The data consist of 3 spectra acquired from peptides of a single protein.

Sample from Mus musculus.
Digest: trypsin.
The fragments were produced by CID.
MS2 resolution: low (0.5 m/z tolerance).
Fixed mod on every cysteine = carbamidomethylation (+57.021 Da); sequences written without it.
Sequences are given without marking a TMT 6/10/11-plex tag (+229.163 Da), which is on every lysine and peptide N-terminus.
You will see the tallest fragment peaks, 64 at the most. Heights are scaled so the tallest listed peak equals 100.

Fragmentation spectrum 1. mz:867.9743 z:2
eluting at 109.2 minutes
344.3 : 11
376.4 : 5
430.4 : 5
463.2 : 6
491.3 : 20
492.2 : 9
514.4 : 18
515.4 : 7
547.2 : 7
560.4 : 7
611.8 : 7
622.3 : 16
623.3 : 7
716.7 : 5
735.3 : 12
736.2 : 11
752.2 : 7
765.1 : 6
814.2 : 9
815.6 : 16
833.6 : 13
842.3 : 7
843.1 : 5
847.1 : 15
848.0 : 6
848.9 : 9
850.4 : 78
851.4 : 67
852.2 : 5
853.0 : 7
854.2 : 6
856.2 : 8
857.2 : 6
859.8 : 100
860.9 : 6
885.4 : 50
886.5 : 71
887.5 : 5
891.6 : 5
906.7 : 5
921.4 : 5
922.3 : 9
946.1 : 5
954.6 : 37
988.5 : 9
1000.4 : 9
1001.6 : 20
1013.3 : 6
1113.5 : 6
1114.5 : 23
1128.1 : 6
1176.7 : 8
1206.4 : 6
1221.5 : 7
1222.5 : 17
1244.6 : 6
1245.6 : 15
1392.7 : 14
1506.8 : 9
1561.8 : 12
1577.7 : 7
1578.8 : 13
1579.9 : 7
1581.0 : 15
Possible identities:
* NFMLDANGELLIR	99%
Fragment ions: {"b(1)": 344.3, "a(2)": 463.2, "b(2)": 491.3, "b(2) iso1": 492.2, "y(4)": 514.4, "y(4) iso1": 515.4, "b(3)": 622.3, "b(3) iso1": 623.3, "b(4)": 735.3, "b(5)": 850.4, "parent-NH3²⁺": 859.8, "y(8)": 885.4, "b(6)": 921.4, "y(9)": 1000.4, "y(10)": 1113.5, "b(9)": 1221.5, "y(11)": 1244.6}

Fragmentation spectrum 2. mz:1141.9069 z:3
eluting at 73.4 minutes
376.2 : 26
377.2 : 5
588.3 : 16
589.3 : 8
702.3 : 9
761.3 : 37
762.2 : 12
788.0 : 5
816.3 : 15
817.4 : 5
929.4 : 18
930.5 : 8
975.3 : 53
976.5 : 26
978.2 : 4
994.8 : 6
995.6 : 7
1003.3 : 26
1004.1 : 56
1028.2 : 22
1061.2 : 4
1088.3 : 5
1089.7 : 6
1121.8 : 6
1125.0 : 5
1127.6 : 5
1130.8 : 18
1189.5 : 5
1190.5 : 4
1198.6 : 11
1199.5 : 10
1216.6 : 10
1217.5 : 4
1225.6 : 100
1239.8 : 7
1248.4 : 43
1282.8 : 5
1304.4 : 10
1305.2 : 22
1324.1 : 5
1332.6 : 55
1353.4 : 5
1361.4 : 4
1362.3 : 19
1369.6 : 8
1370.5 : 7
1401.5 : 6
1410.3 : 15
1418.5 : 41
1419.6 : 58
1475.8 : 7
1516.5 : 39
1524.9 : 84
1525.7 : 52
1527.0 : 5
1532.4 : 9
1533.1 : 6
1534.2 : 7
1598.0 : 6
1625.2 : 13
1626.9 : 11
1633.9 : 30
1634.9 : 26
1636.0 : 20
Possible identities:
* MNNGDVDLTNDRYSMVGGNLVINNPDK	99%
Fragment ions: {"y(1)": 376.2, "y(1) iso1": 377.2, "y(3)": 588.3, "y(4)": 702.3, "b(5)": 761.3, "b(5) iso1": 762.2, "b(12)²⁺": 788.0, "y(5)": 816.3, "y(5) iso1": 817.4, "y(6)": 929.4, "y(6) iso1": 930.5, "b(7)": 975.3, "y(16)²⁺": 1003.3, "b(16)²⁺": 1028.2, "y(17)²⁺": 1061.2, "b(8)": 1088.3, "b(9)": 1189.5, "b(9) iso1": 1190.5, "b(20)²⁺": 1198.6, "y(20)-NH3²⁺ or y(20)-H2O²⁺": 1216.6, "y(20)²⁺": 1225.6, "b(21)²⁺": 1248.4, "y(21)²⁺": 1282.8, "b(22)²⁺": 1304.4, "y(22)²⁺": 1332.6, "b(23)²⁺": 1361.4, "y(11)": 1369.6, "y(11) iso1": 1370.5, "b(11)-NH3": 1401.5, "b(11) or b(24)²⁺": 1418.5, "b(26)²⁺": 1524.9, "y(26)²⁺": 1532.4}

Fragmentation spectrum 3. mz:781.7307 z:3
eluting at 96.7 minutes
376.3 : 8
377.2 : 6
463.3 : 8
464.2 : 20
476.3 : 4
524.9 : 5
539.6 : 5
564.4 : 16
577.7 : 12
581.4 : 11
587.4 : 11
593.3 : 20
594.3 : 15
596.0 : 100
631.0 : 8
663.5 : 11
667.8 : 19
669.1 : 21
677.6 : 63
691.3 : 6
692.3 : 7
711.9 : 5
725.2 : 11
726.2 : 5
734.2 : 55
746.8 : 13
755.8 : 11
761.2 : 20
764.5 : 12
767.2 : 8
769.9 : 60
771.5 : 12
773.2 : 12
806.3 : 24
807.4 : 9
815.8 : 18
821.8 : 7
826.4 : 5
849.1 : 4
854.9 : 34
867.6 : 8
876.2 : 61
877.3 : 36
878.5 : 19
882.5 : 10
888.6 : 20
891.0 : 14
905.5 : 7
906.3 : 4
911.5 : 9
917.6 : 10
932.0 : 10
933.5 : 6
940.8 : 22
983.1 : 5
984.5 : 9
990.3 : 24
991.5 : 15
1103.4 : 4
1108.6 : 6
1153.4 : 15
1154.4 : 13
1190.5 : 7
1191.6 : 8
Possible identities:
* FVSQTNGNLYIANVESSDR	99%
Fragment ions: {"y(4)": 464.2, "b(2)": 476.3, "y(10)²⁺": 577.7, "y(5)": 593.3, "b(9)²⁺": 596.0, "b(10)²⁺": 677.6, "b(4)": 691.3, "y(6)": 692.3, "b(11)²⁺": 734.2, "y(7)": 806.3, "y(7) iso1": 807.4, "b(13)²⁺": 826.4, "b(14)²⁺": 876.2, "y(16)²⁺": 891.0, "b(15)²⁺": 940.8, "y(18)²⁺ or b(16)²⁺": 984.5, "y(9)": 990.3, "y(9) iso1": 991.5, "y(10)": 1153.4, "y(10) iso1": 1154.4, "b(9)": 1190.5}

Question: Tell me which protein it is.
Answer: Contactin-1 (Cntn1, P12960).

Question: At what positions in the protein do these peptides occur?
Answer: MNNGDVDLTNDRYSMVGGNLVINNPDK (79-105), FVSQTNGNLYIANVESSDR (188-206), NFMLDANGELLIR (561-573).

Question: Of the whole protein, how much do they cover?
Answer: 59 of 1020 residues (6%).